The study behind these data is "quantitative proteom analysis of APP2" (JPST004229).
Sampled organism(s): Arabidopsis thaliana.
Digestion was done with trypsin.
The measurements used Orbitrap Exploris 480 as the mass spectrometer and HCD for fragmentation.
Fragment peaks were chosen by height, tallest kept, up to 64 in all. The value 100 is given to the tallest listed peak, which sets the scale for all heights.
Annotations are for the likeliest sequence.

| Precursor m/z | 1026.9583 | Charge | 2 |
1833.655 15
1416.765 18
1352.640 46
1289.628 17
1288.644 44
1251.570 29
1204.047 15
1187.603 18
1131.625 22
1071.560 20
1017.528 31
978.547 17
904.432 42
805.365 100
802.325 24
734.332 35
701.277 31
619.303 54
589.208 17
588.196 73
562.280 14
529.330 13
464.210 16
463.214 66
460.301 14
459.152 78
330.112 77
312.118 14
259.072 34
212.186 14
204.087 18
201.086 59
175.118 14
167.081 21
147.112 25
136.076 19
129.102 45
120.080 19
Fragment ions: y1-H2O = 129.102, y1 = 147.112, int. AE = 201.086, b2 = 259.072, b3 = 330.112, b4 = 459.152, y4 = 463.214, y5 = 562.280, b5 = 588.196, y6 = 619.303, b6 = 701.277, y7 = 734.332, b7 = 802.325, y8 = 805.365, y9 = 904.432, y10 = 1017.528, y12 = 1251.570, y13 = 1352.640
First choice: [Gln->pyro-Glu]-QM[Oxidation]AEEITSM[Oxidation]LVADGVSNDK - 0.99
Modified residues: cyclisation to pyroglutamate on the N-terminus, oxidation on M2 and oxidation on M9
Formula: C83H137N21O35S2
Calculated mass: 2051.9027 Da
Share of listed intensity explained: 70%
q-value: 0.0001
Protein match: F9L1.8 protein (FNRL, Q9XI55)
Residues: 272-290
Taxon: Arabidopsis thaliana
Precursor neutral mass: 2051.902 Da